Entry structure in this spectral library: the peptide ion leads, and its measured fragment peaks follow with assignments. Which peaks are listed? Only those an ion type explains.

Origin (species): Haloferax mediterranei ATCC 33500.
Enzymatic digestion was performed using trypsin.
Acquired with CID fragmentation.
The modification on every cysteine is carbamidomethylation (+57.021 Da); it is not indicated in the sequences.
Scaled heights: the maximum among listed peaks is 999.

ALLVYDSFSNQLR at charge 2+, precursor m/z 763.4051
60.04 75 S immonium
72.08 104 V immonium
86.09 492 L/I immonium
87.05 168 N immonium
88.04 107 D immonium
101.07 206 Q immonium
136.07 189 Y immonium
157.13 329 a2
175.12 332 y1
185.13 539 b2
288.20 120 y2
298.21 999 b3
369.28 111 a4
397.28 450 b4
530.30 67 y4
560.35 91 b5
605.80 86 y10-H2O^2
617.34 202 y5
851.44 412 y7
966.46 380 y8
1129.52 599 y9
1228.60 181 y10
1229.60 232 y10 isotope
1341.69 69 y11
Confidence in the match: 0.99

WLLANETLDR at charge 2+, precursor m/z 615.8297
86.10 614 L/I immonium
159.09 240 W immonium
175.12 101 y1
272.18 999 a2
273.12 98 y2-NH3
300.17 902 b2
413.25 133 b3
504.28 119 y4
747.36 237 y6
818.40 434 y7
931.48 850 y8
Confidence in the match: 0.99